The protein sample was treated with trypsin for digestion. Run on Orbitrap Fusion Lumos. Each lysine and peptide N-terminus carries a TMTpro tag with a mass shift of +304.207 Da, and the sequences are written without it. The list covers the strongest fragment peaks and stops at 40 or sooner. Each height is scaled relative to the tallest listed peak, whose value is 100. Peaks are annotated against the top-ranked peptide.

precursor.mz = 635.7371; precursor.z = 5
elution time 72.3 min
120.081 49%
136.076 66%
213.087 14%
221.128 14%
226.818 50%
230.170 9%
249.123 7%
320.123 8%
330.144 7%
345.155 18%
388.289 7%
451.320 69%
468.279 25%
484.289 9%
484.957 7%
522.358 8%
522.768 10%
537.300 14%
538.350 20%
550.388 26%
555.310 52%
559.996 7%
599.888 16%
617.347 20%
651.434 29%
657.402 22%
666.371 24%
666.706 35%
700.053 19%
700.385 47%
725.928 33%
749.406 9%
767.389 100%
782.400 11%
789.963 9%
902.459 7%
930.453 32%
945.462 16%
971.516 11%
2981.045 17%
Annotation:
y1+: 451.320
y2+: 550.388
y3+: 651.434
y5++: 599.888
y6++: 657.402
y7++: 725.928
y7+++: 484.289
y8++: 789.963
y9+++: 559.996
y11+++: 617.347
y12+++: 666.371
y13+++: 700.053
b1+: 468.279
b2+: 555.310
b4+: 767.389
b5+: 930.453
b2-H2O+: 537.300
a5+: 902.459
internal PD: 213.087
internal FT-CO: 221.128
internal FT: 249.123
internal FGD: 320.123
immonium F: 120.081
immonium Y: 136.076
y12+++ iso1: 666.706
y13+++ iso1: 700.385
Peptide call: YSPDYFTFGDVQHDKDTVK [0.99]
Molecular formula: C127[13C]21H219N27[15N]6O43
Precursor mass error: +0.0 ppm
Cleavages seen: 15 of 18
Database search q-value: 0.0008
Measured neutral mass: 3173.649 Da